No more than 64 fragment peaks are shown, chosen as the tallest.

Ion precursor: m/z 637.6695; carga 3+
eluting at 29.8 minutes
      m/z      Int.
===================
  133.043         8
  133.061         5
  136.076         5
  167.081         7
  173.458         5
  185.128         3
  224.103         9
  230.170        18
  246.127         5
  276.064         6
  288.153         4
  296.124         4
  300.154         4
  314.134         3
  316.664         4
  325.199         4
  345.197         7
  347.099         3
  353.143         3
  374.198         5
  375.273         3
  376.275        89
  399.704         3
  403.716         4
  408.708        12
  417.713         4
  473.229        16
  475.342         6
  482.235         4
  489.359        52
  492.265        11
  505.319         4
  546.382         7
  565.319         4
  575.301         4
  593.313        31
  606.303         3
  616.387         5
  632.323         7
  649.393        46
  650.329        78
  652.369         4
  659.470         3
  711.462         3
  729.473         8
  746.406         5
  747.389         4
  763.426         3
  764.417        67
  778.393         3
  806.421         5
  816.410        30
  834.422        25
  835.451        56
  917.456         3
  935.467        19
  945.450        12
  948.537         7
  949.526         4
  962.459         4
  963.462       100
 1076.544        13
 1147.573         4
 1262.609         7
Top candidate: (+229.16)-DFTGPSELADC(+57.02)LK(+229.16), probability 0.99
Mods: a TMT 6/10/11-plex tag on the N-terminus, carbamidomethylation on C11 and a TMT 6/10/11-plex tag on K13; Precursor mass error: +0.3 ppm; Explained intensity: 83%; Bonds covered: 12 of 12; Precursor neutral mass: 1909.987 Da
Peak annotations: b7 = 963.462; y1 = 376.275; b4 = 650.329; y4 = 764.417; y5 = 835.451; y2 = 489.359; y3 = 649.393; b3 = 593.313; b6-H2O = 816.410; b6 = 834.422; a7 = 935.467; whole tag = 230.170; b8 = 1076.544; b7-H2O = 945.450; b2 = 492.265; immonium C(cam) = 133.043; b1 = 345.197; y6 = 948.537; b4-H2O = 632.323; b10 = 1262.609; internal DC(+57.02) = 276.064; a6 = 806.421; y4-NH3++ = 374.198; y4-H2O = 746.406; b9 = 1147.573; internal PSE-H2O = 296.124; b3-H2O = 575.301; y3++ = 325.199; a3 = 565.319; b5 = 747.389; internal LAD = 300.154; internal ADC(+57.02) = 347.099; internal LA = 185.128; internal PSE = 314.134

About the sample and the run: The sample analysed here came from Arabidopsis thaliana. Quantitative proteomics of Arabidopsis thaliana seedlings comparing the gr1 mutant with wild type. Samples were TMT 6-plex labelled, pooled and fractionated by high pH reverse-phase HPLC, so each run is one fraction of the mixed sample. Sample details: material: seedling. Protein digestion was performed with trypsin. Fragment spectra were generated by HCD and measured on Q Exactive.